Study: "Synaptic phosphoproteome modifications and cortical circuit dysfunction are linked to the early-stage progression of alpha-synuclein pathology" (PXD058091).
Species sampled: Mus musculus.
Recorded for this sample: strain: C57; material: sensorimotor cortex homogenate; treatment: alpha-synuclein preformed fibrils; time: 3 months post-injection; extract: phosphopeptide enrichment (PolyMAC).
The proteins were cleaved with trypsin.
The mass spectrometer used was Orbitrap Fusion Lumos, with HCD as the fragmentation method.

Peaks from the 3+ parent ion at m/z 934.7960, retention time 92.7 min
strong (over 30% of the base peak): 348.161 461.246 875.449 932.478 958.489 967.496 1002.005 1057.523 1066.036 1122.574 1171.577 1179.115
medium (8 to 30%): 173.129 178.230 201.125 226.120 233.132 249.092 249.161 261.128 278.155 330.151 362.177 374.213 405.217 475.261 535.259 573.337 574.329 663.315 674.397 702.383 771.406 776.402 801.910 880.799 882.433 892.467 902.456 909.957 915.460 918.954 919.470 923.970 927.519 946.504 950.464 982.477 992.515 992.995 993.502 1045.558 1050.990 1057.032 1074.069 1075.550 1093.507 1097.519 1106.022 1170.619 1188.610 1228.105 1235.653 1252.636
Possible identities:
1. VTM(ox)ILQSPS(ph)FREELEGLIQEQMK: 55%
2. VTM(ox)ILQS(ph)PSFREELEGLIQEQMK: 45%
Same sequence; the site is what is uncertain.
Protein match: Beta-adducin (Add2, Q9QYB8)
Location: 54-76
Protein's organism: Mus musculus
Neutral mass: 2801.366 Da
Peaks accounted for (best match):
a2: 173.129
b2: 201.125
int. TM(ox): 249.092
y2-NH3: 261.128
y2: 278.155
b3-H2O: 330.151
b3: 348.161
int. TM(ox)I: 362.177
int. M(ox)IL: 374.213
b4: 461.246
int. TM(ox)IL: 475.261
y4: 535.259
b5: 574.329
y5: 663.315
a6: 674.397
b6: 702.383
b7-H2O: 771.406
y6: 776.402
y13 2+: 801.910
y14 2+: 875.449
y15-H3PO4 2+: 909.957
y8: 946.504
y16-H3PO4 2+: 958.489
y17-H3PO4 2+: 1002.005
y17 2+: 1050.990
y9-H2O: 1057.523
y18-H3PO4 2+: 1066.036
y9: 1075.550
y18-H2O 2+: 1106.022
y19-H3PO4 2+: 1122.574
y10-H2O: 1170.619
y19 2+: 1171.577
y20-H3PO4 2+: 1179.115
y20 2+: 1228.105
y21-H3PO4 2+: 1252.636